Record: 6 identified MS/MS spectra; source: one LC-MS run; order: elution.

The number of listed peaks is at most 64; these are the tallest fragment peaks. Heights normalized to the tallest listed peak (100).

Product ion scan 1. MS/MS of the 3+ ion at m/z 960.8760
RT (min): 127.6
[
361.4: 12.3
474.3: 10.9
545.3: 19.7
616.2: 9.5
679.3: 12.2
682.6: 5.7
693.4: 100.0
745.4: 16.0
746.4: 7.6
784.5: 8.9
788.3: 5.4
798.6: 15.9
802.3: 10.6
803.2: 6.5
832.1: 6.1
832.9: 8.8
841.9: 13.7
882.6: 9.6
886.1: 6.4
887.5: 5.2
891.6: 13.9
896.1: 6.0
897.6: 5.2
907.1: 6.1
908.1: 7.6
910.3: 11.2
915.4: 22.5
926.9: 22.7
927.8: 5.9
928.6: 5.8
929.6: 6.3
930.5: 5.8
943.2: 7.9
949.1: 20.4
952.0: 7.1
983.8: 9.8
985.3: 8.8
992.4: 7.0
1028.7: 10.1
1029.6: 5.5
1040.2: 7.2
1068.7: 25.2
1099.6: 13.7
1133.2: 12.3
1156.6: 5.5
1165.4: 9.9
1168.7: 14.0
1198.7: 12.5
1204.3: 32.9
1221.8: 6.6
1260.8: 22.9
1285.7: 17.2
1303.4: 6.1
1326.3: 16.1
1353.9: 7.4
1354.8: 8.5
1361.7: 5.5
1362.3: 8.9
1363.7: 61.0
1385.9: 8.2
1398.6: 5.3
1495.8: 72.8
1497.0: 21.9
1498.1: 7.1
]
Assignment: [TMT6plex]-MLAAQ[Deamidated]GLIK[TMT6plex]PISVNSSQMIYTR (prob. 0.99)
PTMs: a TMT 6/10/11-plex tag on the N-terminus, deamidation on Q5 and a TMT 6/10/11-plex tag on K9
Calculated monoisotopic mass: 2879.6019 Da
Precursor mass error: +1.5 ppm
Matched intensity: 66%
Bond coverage: 17 of 21
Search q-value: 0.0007
Protein: 40S ribosomal protein S25 (PAPYR_1812, A0ABQ8UUD8)
Order taken from the database: P10-I11, N14-S15, S16-M18
Annotated peaks:
[
361.4: 12.3 [b1]
474.3: 10.9 [b2]
545.3: 19.7 [b3]
616.2: 9.5 [?]
679.3: 12.2 [?]
682.6: 5.7 [?]
693.4: 100.0 [b9²⁺]
745.4: 16.0 [b5]
746.4: 7.6 [b5 isotope]
784.5: 8.9 [b6-H2O]
788.3: 5.4 [?]
798.6: 15.9 [b11²⁺]
802.3: 10.6 [?]
803.2: 6.5 [?]
832.1: 6.1 [?]
832.9: 8.8 [?]
841.9: 13.7 [b12²⁺]
882.6: 9.6 [b13-H2O²⁺]
886.1: 6.4 [?]
887.5: 5.2 [?]
891.6: 13.9 [b13²⁺]
896.1: 6.0 [?]
897.6: 5.2 [b7-H2O]
907.1: 6.1 [?]
908.1: 7.6 [?]
910.3: 11.2 [?]
915.4: 22.5 [b7]
926.9: 22.7 [y14²⁺]
927.8: 5.9 [?]
928.6: 5.8 [?]
929.6: 6.3 [?]
930.5: 5.8 [?]
943.2: 7.9 [?]
949.1: 20.4 [?]
952.0: 7.1 [?]
983.8: 9.8 [?]
985.3: 8.8 [?]
992.4: 7.0 [b15²⁺]
1028.7: 10.1 [b8]
1029.6: 5.5 [b8 isotope]
1040.2: 7.2 [y16²⁺]
1068.7: 25.2 [y17²⁺]
1099.6: 13.7 [y9]
1133.2: 12.3 [y18²⁺]
1156.6: 5.5 [?]
1165.4: 9.9 [b18²⁺]
1168.7: 14.0 [y19²⁺]
1198.7: 12.5 [y10]
1204.3: 32.9 [y20²⁺]
1221.8: 6.6 [b19²⁺]
1260.8: 22.9 [y21²⁺]
1285.7: 17.2 [y11]
1303.4: 6.1 [b20²⁺]
1326.3: 16.1 [?]
1353.9: 7.4 [b21²⁺]
1354.8: 8.5 [?]
1361.7: 5.5 [?]
1362.3: 8.9 [?]
1363.7: 61.0 [?]
1385.9: 8.2 [b9]
1398.6: 5.3 [?]
1495.8: 72.8 [y13]
1497.0: 21.9 [y13 isotope]
1498.1: 7.1 [?]
]

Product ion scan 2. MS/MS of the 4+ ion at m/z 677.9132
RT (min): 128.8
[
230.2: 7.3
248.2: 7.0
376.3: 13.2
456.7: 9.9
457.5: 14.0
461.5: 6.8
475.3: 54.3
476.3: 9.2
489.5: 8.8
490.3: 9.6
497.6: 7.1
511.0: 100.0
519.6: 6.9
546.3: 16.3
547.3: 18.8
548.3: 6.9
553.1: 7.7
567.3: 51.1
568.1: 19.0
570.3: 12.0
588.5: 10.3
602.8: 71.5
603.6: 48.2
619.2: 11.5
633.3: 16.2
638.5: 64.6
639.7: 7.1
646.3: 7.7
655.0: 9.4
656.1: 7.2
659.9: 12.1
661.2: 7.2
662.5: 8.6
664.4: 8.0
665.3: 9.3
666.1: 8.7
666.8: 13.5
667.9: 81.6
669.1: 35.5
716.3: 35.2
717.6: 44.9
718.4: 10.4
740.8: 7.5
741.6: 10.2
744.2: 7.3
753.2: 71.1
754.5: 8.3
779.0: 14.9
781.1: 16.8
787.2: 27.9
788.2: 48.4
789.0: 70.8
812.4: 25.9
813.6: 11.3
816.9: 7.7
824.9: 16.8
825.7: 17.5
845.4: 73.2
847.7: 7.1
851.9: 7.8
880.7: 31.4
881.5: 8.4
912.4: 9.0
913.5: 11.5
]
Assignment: [TMT6plex]-LVQIEHALAAVGSGGTSLGIK[TMT6plex]AR via the M+2 peak (prob. 0.90)
PTMs: a TMT 6/10/11-plex tag on the N-terminus and a TMT 6/10/11-plex tag on K21
Calculated monoisotopic mass: 2705.5958 Da
Matched intensity: 32%
Bond coverage: 9 of 22
Protein: Proteasome subunit alpha type (PAPYR_948, A0ABQ8UUW4)
Order taken from the database: L1-Q3, I4-E5, A10-V11, G12-G14, T16-R23
Annotated peaks:
[
230.2: 7.3 [?]
248.2: 7.0 [?]
376.3: 13.2 [?]
456.7: 9.9 [?]
457.5: 14.0 [?]
461.5: 6.8 [?]
475.3: 54.3 [b6²⁺]
476.3: 9.2 [?]
489.5: 8.8 [?]
490.3: 9.6 [?]
497.6: 7.1 [?]
511.0: 100.0 [b7²⁺]
519.6: 6.9 [?]
546.3: 16.3 [?]
547.3: 18.8 [?]
548.3: 6.9 [?]
553.1: 7.7 [?]
567.3: 51.1 [b8²⁺]
568.1: 19.0 [?]
570.3: 12.0 [b3]
588.5: 10.3 [?]
602.8: 71.5 [b9²⁺]
603.6: 48.2 [?]
619.2: 11.5 [?]
633.3: 16.2 [?]
638.5: 64.6 [y11²⁺ or b10²⁺]
639.7: 7.1 [?]
646.3: 7.7 [?]
655.0: 9.4 [?]
656.1: 7.2 [?]
659.9: 12.1 [?]
661.2: 7.2 [?]
662.5: 8.6 [?]
664.4: 8.0 [?]
665.3: 9.3 [?]
666.1: 8.7 [?]
666.8: 13.5 [y12²⁺]
667.9: 81.6 [?]
669.1: 35.5 [?]
716.3: 35.2 [?]
717.6: 44.9 [?]
718.4: 10.4 [?]
740.8: 7.5 [?]
741.6: 10.2 [?]
744.2: 7.3 [?]
753.2: 71.1 [?]
754.5: 8.3 [?]
779.0: 14.9 [?]
781.1: 16.8 [?]
787.2: 27.9 [?]
788.2: 48.4 [b14²⁺]
789.0: 70.8 [?]
812.4: 25.9 [b5]
813.6: 11.3 [b5 isotope]
816.9: 7.7 [b15²⁺]
824.9: 16.8 [?]
825.7: 17.5 [?]
845.4: 73.2 [?]
847.7: 7.1 [?]
851.9: 7.8 [?]
880.7: 31.4 [?]
881.5: 8.4 [?]
912.4: 9.0 [?]
913.5: 11.5 [?]
]

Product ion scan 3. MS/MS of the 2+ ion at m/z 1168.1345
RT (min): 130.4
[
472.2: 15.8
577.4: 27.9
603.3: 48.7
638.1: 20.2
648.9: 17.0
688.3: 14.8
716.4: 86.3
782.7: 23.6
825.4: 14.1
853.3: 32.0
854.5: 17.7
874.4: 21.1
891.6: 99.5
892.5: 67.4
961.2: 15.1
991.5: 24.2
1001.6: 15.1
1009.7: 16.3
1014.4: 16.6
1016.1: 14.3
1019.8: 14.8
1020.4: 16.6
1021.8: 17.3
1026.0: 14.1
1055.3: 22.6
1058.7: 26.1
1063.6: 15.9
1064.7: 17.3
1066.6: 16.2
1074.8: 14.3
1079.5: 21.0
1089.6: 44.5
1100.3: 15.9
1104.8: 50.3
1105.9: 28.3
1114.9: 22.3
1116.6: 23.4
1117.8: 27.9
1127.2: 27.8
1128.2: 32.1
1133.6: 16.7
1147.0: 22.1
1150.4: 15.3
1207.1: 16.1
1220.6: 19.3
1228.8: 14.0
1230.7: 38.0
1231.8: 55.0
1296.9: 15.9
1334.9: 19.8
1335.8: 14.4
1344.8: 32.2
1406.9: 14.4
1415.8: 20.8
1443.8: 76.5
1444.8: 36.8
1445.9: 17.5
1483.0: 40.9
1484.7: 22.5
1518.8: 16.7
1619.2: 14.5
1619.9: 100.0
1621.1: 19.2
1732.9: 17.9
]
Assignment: [TMT6plex]-ELMIHFDDNVPFATVK[TMT6plex] via the M+1 peak (prob. 0.98)
PTMs: a TMT 6/10/11-plex tag on the N-terminus and a TMT 6/10/11-plex tag on K16
Calculated monoisotopic mass: 2333.2495 Da
Matched intensity: 39%
Bond coverage: 8 of 15
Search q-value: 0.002
Protein: Dolichyl-diphosphooligosaccharide--protein glycosyltransferase subunit 1 (PAPYR_1777, A0ABQ8UTC9)
Order taken from the database: E1-L2, P11-K16
Annotated peaks:
[
472.2: 15.8 [b2]
577.4: 27.9 [?]
603.3: 48.7 [b3]
638.1: 20.2 [?]
648.9: 17.0 [?]
688.3: 14.8 [?]
716.4: 86.3 [b4]
782.7: 23.6 [?]
825.4: 14.1 [a5]
853.3: 32.0 [b5]
854.5: 17.7 [b5 isotope]
874.4: 21.1 [?]
891.6: 99.5 [y6]
892.5: 67.4 [y6 isotope]
961.2: 15.1 [?]
991.5: 24.2 [?]
1001.6: 15.1 [?]
1009.7: 16.3 [?]
1014.4: 16.6 [?]
1016.1: 14.3 [?]
1019.8: 14.8 [?]
1020.4: 16.6 [?]
1021.8: 17.3 [?]
1026.0: 14.1 [?]
1055.3: 22.6 [?]
1058.7: 26.1 [?]
1063.6: 15.9 [?]
1064.7: 17.3 [?]
1066.6: 16.2 [?]
1074.8: 14.3 [?]
1079.5: 21.0 [?]
1089.6: 44.5 [?]
1100.3: 15.9 [?]
1104.8: 50.3 [y8]
1105.9: 28.3 [y8 isotope]
1114.9: 22.3 [?]
1116.6: 23.4 [?]
1117.8: 27.9 [?]
1127.2: 27.8 [?]
1128.2: 32.1 [?]
1133.6: 16.7 [?]
1147.0: 22.1 [?]
1150.4: 15.3 [?]
1207.1: 16.1 [?]
1220.6: 19.3 [?]
1228.8: 14.0 [?]
1230.7: 38.0 [b8]
1231.8: 55.0 [?]
1296.9: 15.9 [?]
1334.9: 19.8 [y10]
1335.8: 14.4 [y10 isotope]
1344.8: 32.2 [b9]
1406.9: 14.4 [?]
1415.8: 20.8 [?]
1443.8: 76.5 [b10]
1444.8: 36.8 [b10 isotope]
1445.9: 17.5 [?]
1483.0: 40.9 [?]
1484.7: 22.5 [?]
1518.8: 16.7 [?]
1619.2: 14.5 [?]
1619.9: 100.0 [?]
1621.1: 19.2 [?]
1732.9: 17.9 [?]
]

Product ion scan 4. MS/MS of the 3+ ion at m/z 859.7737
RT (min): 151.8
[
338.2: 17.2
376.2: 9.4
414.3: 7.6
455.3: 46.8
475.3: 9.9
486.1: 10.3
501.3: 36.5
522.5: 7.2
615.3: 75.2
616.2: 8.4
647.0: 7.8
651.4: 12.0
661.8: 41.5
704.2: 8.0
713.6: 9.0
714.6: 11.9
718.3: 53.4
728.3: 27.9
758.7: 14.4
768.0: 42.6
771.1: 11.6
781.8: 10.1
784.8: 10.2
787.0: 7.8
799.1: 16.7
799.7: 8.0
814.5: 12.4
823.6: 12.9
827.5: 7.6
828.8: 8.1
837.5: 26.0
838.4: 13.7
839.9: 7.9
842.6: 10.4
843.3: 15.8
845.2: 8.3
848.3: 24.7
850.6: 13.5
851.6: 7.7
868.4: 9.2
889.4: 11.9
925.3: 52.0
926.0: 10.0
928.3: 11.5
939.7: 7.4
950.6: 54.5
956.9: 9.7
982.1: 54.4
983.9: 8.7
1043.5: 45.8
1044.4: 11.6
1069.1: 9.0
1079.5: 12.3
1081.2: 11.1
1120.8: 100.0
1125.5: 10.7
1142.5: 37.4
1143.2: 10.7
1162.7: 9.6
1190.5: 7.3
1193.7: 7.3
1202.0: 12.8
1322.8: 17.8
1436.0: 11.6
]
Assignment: [TMT6plex]-GPAPVN[Deamidated]AIEQDIVDEAINYYR (prob. 0.95)
PTMs: a TMT 6/10/11-plex tag on the N-terminus and deamidation on N6
Calculated monoisotopic mass: 2576.2961 Da
Precursor mass error: +1.2 ppm
Matched intensity: 67%
Bond coverage: 13 of 20
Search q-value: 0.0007
Protein: Actin-related protein 2/3 complex subunit 3 (PAPYR_854, A0ABQ8UT04)
Order taken from the database: G1-A3, P4-V5, N6-A7, Q10-D11, D14-A16
Annotated peaks:
[
338.2: 17.2 [y2]
376.2: 9.4 [?]
414.3: 7.6 [?]
455.3: 46.8 [b3]
475.3: 9.9 [?]
486.1: 10.3 [?]
501.3: 36.5 [y3]
522.5: 7.2 [y8²⁺]
615.3: 75.2 [y4]
616.2: 8.4 [y4 isotope]
647.0: 7.8 [?]
651.4: 12.0 [b5]
661.8: 41.5 [b11²⁺]
704.2: 8.0 [?]
713.6: 9.0 [?]
714.6: 11.9 [?]
718.3: 53.4 [b12²⁺]
728.3: 27.9 [y5]
758.7: 14.4 [?]
768.0: 42.6 [b13²⁺]
771.1: 11.6 [?]
781.8: 10.1 [?]
784.8: 10.2 [?]
787.0: 7.8 [?]
799.1: 16.7 [?]
799.7: 8.0 [?]
814.5: 12.4 [y13²⁺]
823.6: 12.9 [?]
827.5: 7.6 [?]
828.8: 8.1 [?]
837.5: 26.0 [b7]
838.4: 13.7 [b7 isotope]
839.9: 7.9 [?]
842.6: 10.4 [?]
843.3: 15.8 [?]
845.2: 8.3 [?]
848.3: 24.7 [?]
850.6: 13.5 [?]
851.6: 7.7 [?]
868.4: 9.2 [?]
889.4: 11.9 [?]
925.3: 52.0 [b16²⁺]
926.0: 10.0 [?]
928.3: 11.5 [?]
939.7: 7.4 [?]
950.6: 54.5 [b8]
956.9: 9.7 [?]
982.1: 54.4 [b17²⁺]
983.9: 8.7 [?]
1043.5: 45.8 [y8]
1044.4: 11.6 [y8 isotope]
1069.1: 9.0 [?]
1079.5: 12.3 [b9]
1081.2: 11.1 [?]
1120.8: 100.0 [b19²⁺]
1125.5: 10.7 [y9-NH3]
1142.5: 37.4 [y9]
1143.2: 10.7 [?]
1162.7: 9.6 [?]
1190.5: 7.3 [?]
1193.7: 7.3 [?]
1202.0: 12.8 [b20²⁺]
1322.8: 17.8 [b11]
1436.0: 11.6 [?]
]

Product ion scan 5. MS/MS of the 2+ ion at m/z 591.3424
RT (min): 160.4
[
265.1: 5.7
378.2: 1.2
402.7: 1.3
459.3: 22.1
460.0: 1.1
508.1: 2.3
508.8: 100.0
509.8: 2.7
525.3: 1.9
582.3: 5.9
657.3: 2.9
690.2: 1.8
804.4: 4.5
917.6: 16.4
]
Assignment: [TMT6plex]-EAVGAFIVF (prob. 0.90)
PTMs: a TMT 6/10/11-plex tag on the N-terminus
Calculated monoisotopic mass: 1180.6695 Da
Precursor mass error: +0.6 ppm
Matched intensity: 23%
Bond coverage: 3 of 8
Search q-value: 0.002
Protein: Ras-related protein Rab (PAPYR_3083, A0ABQ8UNR5)
Order taken from the database: E1-A5, V8-F9
Annotated peaks:
[
265.1: 5.7 [y2]
378.2: 1.2 [y3]
402.7: 1.3 [?]
459.3: 22.1 [?]
460.0: 1.1 [?]
508.1: 2.3 [?]
508.8: 100.0 [?]
509.8: 2.7 [?]
525.3: 1.9 [y4]
582.3: 5.9 [precursor-H2O²⁺]
657.3: 2.9 [b5]
690.2: 1.8 [?]
804.4: 4.5 [b6]
917.6: 16.4 [b7]
]

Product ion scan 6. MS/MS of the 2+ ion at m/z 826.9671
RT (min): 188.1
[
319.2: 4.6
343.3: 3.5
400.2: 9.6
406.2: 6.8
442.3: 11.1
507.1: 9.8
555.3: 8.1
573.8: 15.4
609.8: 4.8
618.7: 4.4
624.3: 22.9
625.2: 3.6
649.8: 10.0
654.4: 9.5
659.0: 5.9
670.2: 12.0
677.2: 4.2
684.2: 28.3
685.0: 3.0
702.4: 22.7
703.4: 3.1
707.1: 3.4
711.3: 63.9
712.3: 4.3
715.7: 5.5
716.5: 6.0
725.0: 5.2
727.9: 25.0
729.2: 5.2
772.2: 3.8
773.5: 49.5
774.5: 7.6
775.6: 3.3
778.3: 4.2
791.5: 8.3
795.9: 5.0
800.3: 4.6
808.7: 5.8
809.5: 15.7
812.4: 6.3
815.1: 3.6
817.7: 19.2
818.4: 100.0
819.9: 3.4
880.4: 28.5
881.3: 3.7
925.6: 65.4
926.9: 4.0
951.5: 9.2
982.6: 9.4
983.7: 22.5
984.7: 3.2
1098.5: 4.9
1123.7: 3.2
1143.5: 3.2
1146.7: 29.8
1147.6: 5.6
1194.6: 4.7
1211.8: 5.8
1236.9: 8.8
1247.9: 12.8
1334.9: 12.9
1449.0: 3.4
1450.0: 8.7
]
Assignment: [TMT6plex]-IVLFAPLYTSNW (prob. 0.99)
PTMs: a TMT 6/10/11-plex tag on the N-terminus
Calculated monoisotopic mass: 1651.9177 Da
Precursor mass error: +1.2 ppm
Matched intensity: 50%
Bond coverage: 10 of 11
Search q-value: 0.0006
Order taken from the database: P6-L7
Annotated peaks:
[
319.2: 4.6 [y2]
343.3: 3.5 [b1]
400.2: 9.6 [?]
406.2: 6.8 [y3]
442.3: 11.1 [b2]
507.1: 9.8 [y4]
555.3: 8.1 [b3]
573.8: 15.4 [?]
609.8: 4.8 [?]
618.7: 4.4 [?]
624.3: 22.9 [?]
625.2: 3.6 [?]
649.8: 10.0 [?]
654.4: 9.5 [?]
659.0: 5.9 [?]
670.2: 12.0 [y5]
677.2: 4.2 [?]
684.2: 28.3 [b4-H2O]
685.0: 3.0 [?]
702.4: 22.7 [b4]
703.4: 3.1 [b4 isotope]
707.1: 3.4 [?]
711.3: 63.9 [?]
712.3: 4.3 [?]
715.7: 5.5 [?]
716.5: 6.0 [?]
725.0: 5.2 [?]
727.9: 25.0 [?]
729.2: 5.2 [?]
772.2: 3.8 [?]
773.5: 49.5 [b5]
774.5: 7.6 [b5 isotope]
775.6: 3.3 [?]
778.3: 4.2 [?]
791.5: 8.3 [?]
795.9: 5.0 [?]
800.3: 4.6 [?]
808.7: 5.8 [?]
809.5: 15.7 [?]
812.4: 6.3 [?]
815.1: 3.6 [?]
817.7: 19.2 [?]
818.4: 100.0 [precursor-H2O²⁺]
819.9: 3.4 [?]
880.4: 28.5 [y7]
881.3: 3.7 [y7 isotope]
925.6: 65.4 [?]
926.9: 4.0 [?]
951.5: 9.2 [y8]
982.6: 9.4 [?]
983.7: 22.5 [b7]
984.7: 3.2 [b7 isotope]
1098.5: 4.9 [y9]
1123.7: 3.2 [?]
1143.5: 3.2 [?]
1146.7: 29.8 [b8]
1147.6: 5.6 [b8 isotope]
1194.6: 4.7 [y10-NH3]
1211.8: 5.8 [?]
1236.9: 8.8 [?]
1247.9: 12.8 [b9]
1334.9: 12.9 [b10]
1449.0: 3.4 [b11]
1450.0: 8.7 [?]
]

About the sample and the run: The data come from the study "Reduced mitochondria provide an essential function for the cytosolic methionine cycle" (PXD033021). Species sampled: Paratrimastix pyriformis. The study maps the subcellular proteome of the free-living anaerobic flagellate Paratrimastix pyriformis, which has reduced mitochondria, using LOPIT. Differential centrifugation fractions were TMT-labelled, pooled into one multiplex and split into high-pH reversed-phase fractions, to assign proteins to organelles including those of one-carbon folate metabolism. The sample: material: cells; tmt channels: differential centrifugation subcellular fractions (LOPIT). The peptides come from proteins digested with trypsin. Fragmentation: CID; instrument: Orbitrap Fusion. MS2 resolution: low (0.5 m/z tolerance).